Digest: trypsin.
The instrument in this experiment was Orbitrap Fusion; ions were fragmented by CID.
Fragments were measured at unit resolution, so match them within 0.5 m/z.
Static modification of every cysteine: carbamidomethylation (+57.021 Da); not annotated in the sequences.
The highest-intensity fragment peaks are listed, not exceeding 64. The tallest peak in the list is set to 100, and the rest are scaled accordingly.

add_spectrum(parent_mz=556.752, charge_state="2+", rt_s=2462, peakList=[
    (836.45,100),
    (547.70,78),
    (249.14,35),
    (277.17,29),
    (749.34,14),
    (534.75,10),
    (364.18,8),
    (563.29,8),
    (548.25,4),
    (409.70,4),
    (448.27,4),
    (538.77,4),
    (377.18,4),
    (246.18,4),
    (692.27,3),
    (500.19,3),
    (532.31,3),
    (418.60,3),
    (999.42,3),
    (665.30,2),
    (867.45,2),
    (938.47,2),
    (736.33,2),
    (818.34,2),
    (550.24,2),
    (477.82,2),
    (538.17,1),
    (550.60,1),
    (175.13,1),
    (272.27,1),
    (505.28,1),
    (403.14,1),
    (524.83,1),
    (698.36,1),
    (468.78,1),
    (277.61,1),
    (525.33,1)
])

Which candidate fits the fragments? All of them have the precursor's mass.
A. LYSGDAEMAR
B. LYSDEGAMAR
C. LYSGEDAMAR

Option C, LYSGEDAMAR. b and y ions with a match: 14 for A, 16 for B and 18 for C.

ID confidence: 99%
Peak assignments: 175.13 is y1; 246.18 is y2; 249.14 is a2; 277.17 is b2; 364.18 is b3; 377.18 is y3; 409.70 is y8-H2O²⁺; 418.60 is y8²⁺; 448.27 is y4; 500.19 is y9²⁺; 532.31 is b5-H2O; 547.70 is p-H2O²⁺; 550.24 is b5; 563.29 is y5; 665.30 is b6; 692.27 is y6; 736.33 is b7; 749.34 is y7; 818.34 is y8-H2O; 836.45 is y8; 867.45 is b8; 938.47 is b9; 999.42 is y9